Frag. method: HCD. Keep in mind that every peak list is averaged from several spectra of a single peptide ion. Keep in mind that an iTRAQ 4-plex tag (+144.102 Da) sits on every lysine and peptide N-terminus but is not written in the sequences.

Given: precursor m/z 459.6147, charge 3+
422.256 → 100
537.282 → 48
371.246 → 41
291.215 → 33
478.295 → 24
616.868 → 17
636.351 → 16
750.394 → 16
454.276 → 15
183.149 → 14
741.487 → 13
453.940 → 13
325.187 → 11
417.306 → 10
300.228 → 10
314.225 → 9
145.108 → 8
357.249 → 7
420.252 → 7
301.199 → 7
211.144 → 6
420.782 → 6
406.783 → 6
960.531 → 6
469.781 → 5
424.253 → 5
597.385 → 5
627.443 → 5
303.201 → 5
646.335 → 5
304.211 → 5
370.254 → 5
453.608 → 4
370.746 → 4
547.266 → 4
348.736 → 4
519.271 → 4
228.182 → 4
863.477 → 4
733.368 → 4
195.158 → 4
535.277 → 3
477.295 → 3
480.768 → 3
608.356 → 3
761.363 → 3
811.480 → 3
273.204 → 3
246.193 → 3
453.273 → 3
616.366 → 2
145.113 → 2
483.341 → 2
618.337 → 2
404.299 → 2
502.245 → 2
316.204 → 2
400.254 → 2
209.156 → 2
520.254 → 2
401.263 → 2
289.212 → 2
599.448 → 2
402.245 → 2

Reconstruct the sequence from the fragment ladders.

The neutral mass of the precursor (m/z 459.6147, 3+) is 1375.822 Da.

y ions, from the C-terminus, starting at water plus a proton (19.018):
y1 291.215: +272.197 = K(+144.10)
y2 422.256: +131.041 = M
y3 537.282: +115.026 = D
y4 636.351: +99.069 = V
y5 750.394: +114.043 = N
y6 863.477: +113.083 = L/I
y7 960.531: +97.054 = P
Last y -> MH+ (whole peptide): 416.30 = K(+144.10) with the terminal +144.10

Starting from a proton (1.007), the b series reads from the N-terminus:
b1 417.306: +416.299 = K(+144.10) with the terminal +144.10
b3 627.443: +210.137 = possibly L/I + P
b4 741.487: +114.044 = N

Peptide match KPLNVDMK; calc. mass 1375.822 Da. The masses do not tell L from I, so that choice is not read from the ladders.

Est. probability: 99%
Explained peaks:
| m/z | ion |
|---|---|
| 291.215 | y1 |
| 422.256 | y2 |
| 537.282 | y3 |
| 636.351 | y4 |
| 750.394 | y5 |
| 863.477 | y6 |
| 960.531 | y7 |
| 480.768 | y7 2+ |
| 417.306 | b1 |
| 209.156 | b1 2+ |
| 627.443 | b3 |
| 314.225 | b3 2+ |
| 741.487 | b4 |
| 371.246 | b4 2+ |
| 420.782 | b5 2+ |
| 478.295 | b6 2+ |
| 273.204 | y1-H2O |
| 519.271 | y3-H2O |
| 520.254 | y3-NH3 |
| 618.337 | y4-H2O |
| 733.368 | y5-NH3 |
| 469.781 | b6-NH3 2+ |
| 599.448 | a3 |
| 453.608 | p-H2O 3+ |
| 453.940 | p-NH3 3+ |
| 183.149 | PL-CO internal |
| 211.144 | PL internal |
| 325.187 | PLN internal |
| 424.253 | PLNV internal |
| 145.108 | tag ion |
| 454.276 | p-NH3 3+ isotope |